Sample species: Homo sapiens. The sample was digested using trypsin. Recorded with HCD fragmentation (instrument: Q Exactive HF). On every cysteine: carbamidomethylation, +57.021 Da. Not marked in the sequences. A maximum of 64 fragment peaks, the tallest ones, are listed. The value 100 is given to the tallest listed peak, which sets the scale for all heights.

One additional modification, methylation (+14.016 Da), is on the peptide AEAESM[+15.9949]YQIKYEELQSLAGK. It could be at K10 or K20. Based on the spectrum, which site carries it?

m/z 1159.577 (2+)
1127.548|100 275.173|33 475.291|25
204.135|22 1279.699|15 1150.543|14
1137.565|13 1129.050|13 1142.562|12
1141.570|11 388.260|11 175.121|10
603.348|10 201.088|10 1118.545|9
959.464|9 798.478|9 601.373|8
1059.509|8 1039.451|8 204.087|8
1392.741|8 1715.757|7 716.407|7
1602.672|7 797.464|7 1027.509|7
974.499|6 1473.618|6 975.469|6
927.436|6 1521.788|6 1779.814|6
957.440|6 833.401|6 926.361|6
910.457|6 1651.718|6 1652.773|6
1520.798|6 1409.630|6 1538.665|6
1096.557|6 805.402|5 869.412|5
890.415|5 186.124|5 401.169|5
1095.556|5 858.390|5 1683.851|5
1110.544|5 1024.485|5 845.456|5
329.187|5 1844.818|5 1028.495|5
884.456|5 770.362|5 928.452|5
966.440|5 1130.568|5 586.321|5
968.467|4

The modification sits at K10, so the peptide is AEAESM[+15.9949]YQIK[+14.0157]YEELQSLAGK. y2 at 204.135, y3 at 275.173 and y5 at 475.291 will fit K10 but will not fit K20.

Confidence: 85%
Peak assignments: 186.124 y2-H2O, 201.088 b2, 204.135 y2, 275.173 y3, 388.260 y4, 401.169 b4, 475.291 y5, 586.321 y6-NH3, 603.348 y6, 845.456 y8, 858.390 b14++, 926.361 b8, 957.440 b16-NH3++, 974.499 y9, 1039.451 b9, 1059.509 y18++, 1137.565 y10, 1150.543 precursor-H2O++, 1279.699 y11, 1602.672 b13, 1715.757 b14